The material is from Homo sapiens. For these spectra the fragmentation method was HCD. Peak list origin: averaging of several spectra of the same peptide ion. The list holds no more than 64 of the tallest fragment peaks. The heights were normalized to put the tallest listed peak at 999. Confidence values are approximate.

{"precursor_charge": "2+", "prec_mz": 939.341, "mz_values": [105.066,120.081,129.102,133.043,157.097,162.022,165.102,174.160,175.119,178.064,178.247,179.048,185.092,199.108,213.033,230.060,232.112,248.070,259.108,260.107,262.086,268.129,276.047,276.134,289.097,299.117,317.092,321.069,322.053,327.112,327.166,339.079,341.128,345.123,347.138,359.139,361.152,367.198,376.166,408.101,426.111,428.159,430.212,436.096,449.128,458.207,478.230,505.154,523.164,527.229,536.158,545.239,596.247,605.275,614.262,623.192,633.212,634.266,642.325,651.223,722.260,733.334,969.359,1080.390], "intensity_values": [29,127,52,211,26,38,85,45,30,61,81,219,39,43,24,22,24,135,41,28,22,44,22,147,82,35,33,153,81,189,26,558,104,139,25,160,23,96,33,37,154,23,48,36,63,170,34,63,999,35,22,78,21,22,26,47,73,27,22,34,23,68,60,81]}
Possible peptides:
1) FQPTC[+57.0215]VSSC[+57.0215]C[+57.0215]QPSC[+57.0215]C[+57.0215] (prob. 0.99)
Mods: carbamidomethylation on C5, carbamidomethylation on C9, carbamidomethylation on C10, carbamidomethylation on C14 and carbamidomethylation on C15
Molecular formula: C72H112N22O27S5
Theoretical neutral mass: 1876.6671 Da
Bonds covered: 8 of 14
Residues whose order the peaks leave open: F1-Q2, P3-C5, S7-C10
Identified fragments: y1 = 179.048, y2 = 339.079, y3 = 426.111, y4 = 523.164, y5 = 651.223, b2 = 276.134, b5 = 634.266, b6 = 733.334, y2-H2O = 321.069, y3-H2O = 408.101, y4-H2O = 505.154, y5-H2O = 633.212, b2-NH3 = 259.108, PS-CO internal = 157.097, PS internal = 185.092, PT internal = 199.108, SC[+57.0215]-H2O internal = 230.060, C[+57.0215]V-CO internal = 232.112, SC[+57.0215] internal = 248.070, C[+57.0215]V internal = 260.107, TC[+57.0215] internal = 262.086, C[+57.0215]Q internal = 289.097, PSC[+57.0215]-H2O internal = 327.112, QPT internal = 327.166, PTC[+57.0215]-H2O internal = 341.128, PSC[+57.0215] internal = 345.123, C[+57.0215]VS internal = 347.138, PTC[+57.0215] internal = 359.139, TC[+57.0215]V internal = 361.152, C[+57.0215]C[+57.0215]Q internal = 449.128, PTC[+57.0215]V internal = 458.207, SC[+57.0215]C[+57.0215]Q internal = 536.158, PTC[+57.0215]VS internal = 545.239, imm F = 120.081, imm C(cam) = 133.043